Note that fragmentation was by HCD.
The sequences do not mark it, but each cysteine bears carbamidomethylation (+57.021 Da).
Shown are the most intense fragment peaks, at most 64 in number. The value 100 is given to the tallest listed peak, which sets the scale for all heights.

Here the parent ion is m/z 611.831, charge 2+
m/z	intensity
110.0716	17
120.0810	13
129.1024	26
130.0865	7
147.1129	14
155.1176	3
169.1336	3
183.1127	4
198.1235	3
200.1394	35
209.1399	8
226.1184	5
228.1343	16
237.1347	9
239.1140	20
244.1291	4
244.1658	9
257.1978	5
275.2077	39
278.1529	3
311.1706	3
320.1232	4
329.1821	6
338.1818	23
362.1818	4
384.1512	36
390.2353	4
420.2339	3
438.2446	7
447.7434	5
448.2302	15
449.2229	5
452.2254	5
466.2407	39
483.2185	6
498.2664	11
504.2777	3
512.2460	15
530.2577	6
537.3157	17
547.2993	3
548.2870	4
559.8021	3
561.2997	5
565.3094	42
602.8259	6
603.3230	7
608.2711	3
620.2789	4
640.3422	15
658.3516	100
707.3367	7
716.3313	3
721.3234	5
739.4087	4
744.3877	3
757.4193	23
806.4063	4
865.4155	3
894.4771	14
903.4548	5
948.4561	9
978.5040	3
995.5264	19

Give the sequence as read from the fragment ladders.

The precursor has m/z 611.831 and charge 2+, which gives a neutral mass of 1221.647 Da.

y ladder, read from the C-terminal end, beginning with water plus a proton (19.018):
y1 147.1129: +128.0951 = K
y2 275.2077: +128.0948 = K
y3 390.2353: +115.0276 = maybe D
y ion 504.2777: +114.0424 = maybe N, or G + G
y ion 561.2997: +57.0220 = G
y ion 658.3516: +97.0519 = P
y ion 757.4193: +99.0677 = V
y ion 894.4771: +137.0578 = H
y ion 995.5264: +101.0493 = T
From the last y ion to the whole peptide (MH+): 227.13 = a gap that may be A + R, or L/I + N, or Q + V (this step gives no order)

b series read N-terminus first; origin at a proton (1.007):
b2 228.1343: +227.1270 = a gap that may be A + R, or L/I + N, or Q + V (this step gives no order)
b3 329.1821: +101.0478 = T
b4 466.2407: +137.0586 = H
b5 565.3094: +99.0687 = V
b ion 948.4561: +383.1467 = an unassigned stretch
The last b ion falls 256.19 short of MH+ minus water, which corresponds to maybe K + K

Sequence with mass gaps: [227.1270 Da]THVPG[114.0424 Da][115.0276 Da]KK.

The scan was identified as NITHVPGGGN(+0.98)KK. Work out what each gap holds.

NI weighs 227.127, for the gap of 227.1270.
GG weighs 114.043, for the gap of 114.0424.
N(+0.98) weighs 115.027, for the gap of 115.0276.
Peptide mass: 1221.647 Da (calculated).

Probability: 0.99
Annotated peaks: y1 (147.1129), y2 (275.2077), y3 (390.2353), y5 (504.2777), y6 (561.2997), y7 (658.3516), y8 (757.4193), y9 (894.4771), y9^2 (447.7434), y10 (995.5264), y10^2 (498.2664), b2 (228.1343), b3 (329.1821), b4 (466.2407), b5 (565.3094), b10 (948.4561), y1-H2O (129.1024), y1-NH3 (130.0865), y2-H2O (257.1978), y10-NH3 (978.5040), b3-H2O (311.1706), b4-H2O (448.2302), b5-H2O (547.2993), b5-NH3 (548.2870), a2 (200.1394), a4 (438.2446), a5 (537.3157), precursor-H2O^2 (602.8259), precursor-NH3^2 (603.3230), internal-HV-CO (209.1399), internal-HV (237.1347), internal-TH (239.1140), internal-N(+0.98)K (244.1291), internal-THV (338.1818), internal-PGGGN(+0.98) (384.1512), internal-PGGGN(+0.98)K (512.2460), imm(H) (110.0716)